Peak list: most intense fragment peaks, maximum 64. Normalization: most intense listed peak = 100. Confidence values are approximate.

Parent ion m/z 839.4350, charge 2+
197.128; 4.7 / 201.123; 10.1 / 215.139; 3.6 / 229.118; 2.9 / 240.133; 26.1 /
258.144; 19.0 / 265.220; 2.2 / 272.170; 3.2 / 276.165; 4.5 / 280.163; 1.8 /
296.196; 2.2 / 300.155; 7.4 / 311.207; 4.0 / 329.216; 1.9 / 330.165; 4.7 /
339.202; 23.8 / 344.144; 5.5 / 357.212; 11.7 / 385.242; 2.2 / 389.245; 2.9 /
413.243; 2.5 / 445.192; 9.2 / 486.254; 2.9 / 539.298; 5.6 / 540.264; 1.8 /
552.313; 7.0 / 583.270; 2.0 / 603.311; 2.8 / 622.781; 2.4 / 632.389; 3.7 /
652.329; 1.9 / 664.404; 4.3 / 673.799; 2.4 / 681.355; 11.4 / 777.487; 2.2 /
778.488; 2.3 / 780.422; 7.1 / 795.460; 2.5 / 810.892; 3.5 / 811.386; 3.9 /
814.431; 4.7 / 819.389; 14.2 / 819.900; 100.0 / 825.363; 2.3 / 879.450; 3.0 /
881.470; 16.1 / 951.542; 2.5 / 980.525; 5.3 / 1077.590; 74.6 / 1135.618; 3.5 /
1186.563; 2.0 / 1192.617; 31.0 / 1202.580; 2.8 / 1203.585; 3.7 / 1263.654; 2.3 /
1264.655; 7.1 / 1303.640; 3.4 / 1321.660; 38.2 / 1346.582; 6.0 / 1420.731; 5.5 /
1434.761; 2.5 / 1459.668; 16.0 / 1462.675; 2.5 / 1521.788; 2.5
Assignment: [+43.0058]-LTVEDPVTVEYITR, probability 99%
PTMs: carbamylation on the N-terminus; Formula: C74H120N18O26; Theoretical neutral mass: 1676.8621 Da; Precursor mass error: -4.0 ppm; Backbone bonds with an ion: 9 of 13; Precursor neutral mass: 1676.855 Da; Residues whose order the peaks leave open: L1-T2, P6-V7, Y11-I12, T13-R14
Labelled peaks: y(9) (1077.590); y(11) (1321.660); y(10) (1192.617); b(2)-H2O (240.133); b(3)-H2O (339.202); b(2) (258.144); y(7) (881.470); b(3) (357.212); y(5) (681.355); int(TV) (201.123); int(TVED) (445.192); y(6) (780.422); y(4) (552.313); y(9) 2+ (539.298); int(VED) (344.144); y(12) (1420.731); int(TVE) (330.165); int(PV) (197.128); y(2) (276.165); int(IT) (215.139); y(11)-H2O (1303.640); int(VE) (229.118); b(4) (486.254); b(5)-H2O (583.270); y(11)-H2O 2+ (652.329); a(3) (329.216)

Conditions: Species: Homo sapiens. The proteins underwent trypsin digestion. The fragmentation method was HCD.